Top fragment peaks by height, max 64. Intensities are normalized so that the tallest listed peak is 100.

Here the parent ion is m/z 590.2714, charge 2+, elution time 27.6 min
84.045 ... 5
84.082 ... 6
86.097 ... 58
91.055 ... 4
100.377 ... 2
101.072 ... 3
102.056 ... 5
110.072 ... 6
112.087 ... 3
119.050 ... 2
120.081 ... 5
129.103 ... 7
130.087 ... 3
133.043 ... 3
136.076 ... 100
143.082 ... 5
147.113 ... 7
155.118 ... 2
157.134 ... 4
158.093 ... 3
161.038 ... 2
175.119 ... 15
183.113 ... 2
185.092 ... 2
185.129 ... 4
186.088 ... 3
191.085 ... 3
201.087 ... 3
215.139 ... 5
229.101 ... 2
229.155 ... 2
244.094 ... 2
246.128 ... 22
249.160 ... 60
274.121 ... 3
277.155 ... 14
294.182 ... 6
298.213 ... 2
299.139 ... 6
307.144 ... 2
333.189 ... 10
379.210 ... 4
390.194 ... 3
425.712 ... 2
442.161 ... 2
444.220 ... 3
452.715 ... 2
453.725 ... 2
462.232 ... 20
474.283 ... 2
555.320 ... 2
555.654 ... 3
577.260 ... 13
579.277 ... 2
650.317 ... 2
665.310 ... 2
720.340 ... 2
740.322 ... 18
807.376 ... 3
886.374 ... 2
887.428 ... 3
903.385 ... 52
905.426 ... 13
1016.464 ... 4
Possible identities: {"YIYYDEGTR": "99%"}
Modified residues: none
Chemical formula: C54H74N12O18
Precursor error: +3.3 ppm
Bond coverage: 7 of 8
Interpreted peaks:
136.076 imm. Y
249.160 a2
86.097 imm. L/I
903.385 y7
462.232 y4
740.322 y6
175.119 y1
277.155 b2
577.260 y5
333.189 y3
84.045 imm. E-H2O
102.056 imm. E
1016.464 y8
158.093 y1-NH3
112.087 imm. R-NH3
444.220 y4-H2O
442.161 int. YYD

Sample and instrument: The proteins underwent trypsin digestion. Peptides were fragmented with HCD.